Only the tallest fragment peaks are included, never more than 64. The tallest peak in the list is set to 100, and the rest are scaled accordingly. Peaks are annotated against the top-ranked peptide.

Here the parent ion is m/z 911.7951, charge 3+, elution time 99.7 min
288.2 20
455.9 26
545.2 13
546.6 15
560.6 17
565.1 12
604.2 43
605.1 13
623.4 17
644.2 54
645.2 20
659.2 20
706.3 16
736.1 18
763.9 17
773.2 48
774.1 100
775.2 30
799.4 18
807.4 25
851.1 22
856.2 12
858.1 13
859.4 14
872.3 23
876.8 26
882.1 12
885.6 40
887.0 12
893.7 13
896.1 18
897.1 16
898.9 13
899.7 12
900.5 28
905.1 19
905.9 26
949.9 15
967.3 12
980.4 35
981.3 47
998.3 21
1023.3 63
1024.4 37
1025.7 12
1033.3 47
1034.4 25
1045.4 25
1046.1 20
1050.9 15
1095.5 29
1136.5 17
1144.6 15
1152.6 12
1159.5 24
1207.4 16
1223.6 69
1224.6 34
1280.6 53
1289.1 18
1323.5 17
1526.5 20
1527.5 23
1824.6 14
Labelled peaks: 288.2 -> y2 | 545.2 -> y4 | 644.2 -> y5 | 773.2 -> y6 | 455.9 -> y7++ | 1023.3 -> y8 | 1136.5 -> y9 | 807.4 -> y14++ | 851.1 -> y15++ | 980.4 -> y17++ | 659.2 -> b4 | 774.1 -> b5 | 905.1 -> b6 | 1033.3 -> b7 | 706.3 -> b11++ | 799.4 -> b13++ | 856.2 -> b14++ | 981.3 -> b16++ | 1045.4 -> b17++ | 1095.5 -> b18++ | 1159.5 -> b19++ | 1223.6 -> b20++ | 1280.6 -> b21++ | 1207.4 -> y10 or b9 | 1526.5 -> b12 or y13 | 645.2 -> y5 iso1 | 775.2 -> b5 iso1 | 1024.4 -> y8 iso1 | 1034.4 -> b7 iso1
Top candidate: (+229.16)-TNTLDMQSSGFDALLHEVQEIR
Match confidence: secure
Modified residues: a TMT 6/10/11-plex tag on the N-terminus; Formula: C114[13C]4H190N31[15N]O40S; Monoisotopic mass: 2732.3642 Da; Mass error: -0.3 ppm; Share of listed intensity explained: 60%; Bonds covered: 15 of 21; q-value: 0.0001; Protein match: Transmembrane and coiled-coil domains protein 1 (Tmcc1, Q69ZZ6); Residues: 445-466; Organism: Mus musculus; Residues whose order the peaks leave open: T1-L4, S9-F11, D12-A13

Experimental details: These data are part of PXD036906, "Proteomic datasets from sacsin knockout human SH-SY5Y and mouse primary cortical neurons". The biological source of the sample is Mus musculus. Proteolysis: trypsin. Fragmentation was carried out by CID. Fragment masses are of low resolution, good to about 0.5 m/z.